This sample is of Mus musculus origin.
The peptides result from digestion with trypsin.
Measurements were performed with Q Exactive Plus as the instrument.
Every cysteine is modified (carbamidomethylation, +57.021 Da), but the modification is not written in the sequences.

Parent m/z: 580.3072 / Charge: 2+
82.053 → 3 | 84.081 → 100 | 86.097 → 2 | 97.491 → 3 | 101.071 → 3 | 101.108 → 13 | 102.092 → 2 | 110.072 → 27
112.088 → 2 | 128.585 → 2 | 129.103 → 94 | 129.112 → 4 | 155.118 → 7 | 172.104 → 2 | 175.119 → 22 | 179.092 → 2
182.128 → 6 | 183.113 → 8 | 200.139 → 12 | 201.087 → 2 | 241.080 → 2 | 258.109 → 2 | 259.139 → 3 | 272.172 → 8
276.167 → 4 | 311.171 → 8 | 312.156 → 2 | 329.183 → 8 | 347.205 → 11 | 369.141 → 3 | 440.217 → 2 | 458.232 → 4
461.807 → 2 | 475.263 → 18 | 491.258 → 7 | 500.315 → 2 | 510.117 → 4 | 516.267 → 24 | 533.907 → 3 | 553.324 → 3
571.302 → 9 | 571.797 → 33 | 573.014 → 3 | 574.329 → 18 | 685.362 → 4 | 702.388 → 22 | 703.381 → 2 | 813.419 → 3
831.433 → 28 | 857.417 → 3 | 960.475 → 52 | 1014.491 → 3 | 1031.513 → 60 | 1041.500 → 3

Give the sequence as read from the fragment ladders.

Precursor at m/z 580.3072 and 2+, hence neutral mass 1158.600 Da.

y ions read from the C-terminal end; the starting point is water plus a proton (19.018):
y1 175.119: +156.101 = R
y2 276.167: +101.048 = T
y3 347.205: +71.038 = A
y4 475.263: +128.058 = Q
y5 574.329: +99.066 = V
y6 702.388: +128.059 = Q
y7 831.433: +129.045 = E
y8 960.475: +129.042 = E
y9 1031.513: +71.038 = A
Remaining mass between the last y ion and MH+: 128.09 = K

b series, read from the N-terminus, starting from a proton (1.007):
b2 200.139: +199.132 = a gap that fits A + K (order open)
b3 329.183: +129.044 = E
b 813.419: +484.236 = an unresolved gap
Mass difference, last b ion to MH+ minus H2O: 328.18 = an unresolved gap

The spectrum matches KAEEQVQATR, whose calculated mass is 1158.599 Da.

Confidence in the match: very high
Peaks accounted for:
175.119,y(1)
276.167,y(2)
347.205,y(3)
475.263,y(4)
574.329,y(5)
702.388,y(6)
831.433,y(7)
960.475,y(8)
1031.513,y(9)
200.139,b(2)
329.183,b(3)
813.419,b(7)
259.139,y(2)-NH3
1014.491,y(9)-NH3
182.128,b(2)-H2O
183.113,b(2)-NH3
311.171,b(3)-H2O
312.156,b(3)-NH3
440.217,b(4)-H2O
101.108,a(1)
571.302,parent-H2O^2+
571.797,parent-NH3^2+
201.087,AE internal
258.109,EQ internal
84.081,immonium K-NH3
101.071,immonium Q
112.088,immonium R-NH3
129.112,immonium R